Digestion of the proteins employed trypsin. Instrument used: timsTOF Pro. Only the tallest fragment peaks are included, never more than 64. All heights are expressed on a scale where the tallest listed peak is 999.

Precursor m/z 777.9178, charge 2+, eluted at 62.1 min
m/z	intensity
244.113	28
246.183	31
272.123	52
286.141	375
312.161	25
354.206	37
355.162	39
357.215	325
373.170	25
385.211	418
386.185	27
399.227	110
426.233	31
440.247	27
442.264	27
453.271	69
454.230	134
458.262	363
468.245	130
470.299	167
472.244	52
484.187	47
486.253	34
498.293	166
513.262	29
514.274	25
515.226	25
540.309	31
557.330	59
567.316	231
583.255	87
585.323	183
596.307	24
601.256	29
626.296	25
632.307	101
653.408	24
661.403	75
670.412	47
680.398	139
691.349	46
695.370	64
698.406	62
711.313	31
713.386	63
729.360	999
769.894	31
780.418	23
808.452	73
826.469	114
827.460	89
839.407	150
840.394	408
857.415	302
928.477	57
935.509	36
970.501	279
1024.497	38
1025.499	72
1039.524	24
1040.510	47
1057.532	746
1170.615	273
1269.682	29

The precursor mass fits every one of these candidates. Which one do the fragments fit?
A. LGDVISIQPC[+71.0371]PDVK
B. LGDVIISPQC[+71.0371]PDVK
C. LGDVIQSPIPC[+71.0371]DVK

Answer: A (LGDVISIQPC[+71.0371]PDVK). Matched b and y ions stand at 15 for A, 11 for B and 9 for C.

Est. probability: 0.99
Fragment ions: y2 246.183; int GDV 272.123; b3 286.141; a4 357.215; b4 385.211; int SIQP 426.233; y4-H2O 440.247; int ISIQ 442.264; y4 458.262; a5 470.299; int PC[+71.0371]PD 484.187; b5 498.293; a6 557.330; b6-H2O 567.316; int PC[+71.0371]PDV 583.255; b6 585.323; y5 632.307; a7 670.412; b7-H2O 680.398; b7 698.406; y6 729.360; b8-H2O 808.452; b8 826.469; y7-H2O 839.407; y7-NH3 840.394; y7 857.415; y8 970.501; y9-H2O 1039.524; y9-NH3 1040.510; y9 1057.532; y10 1170.615; y11 1269.682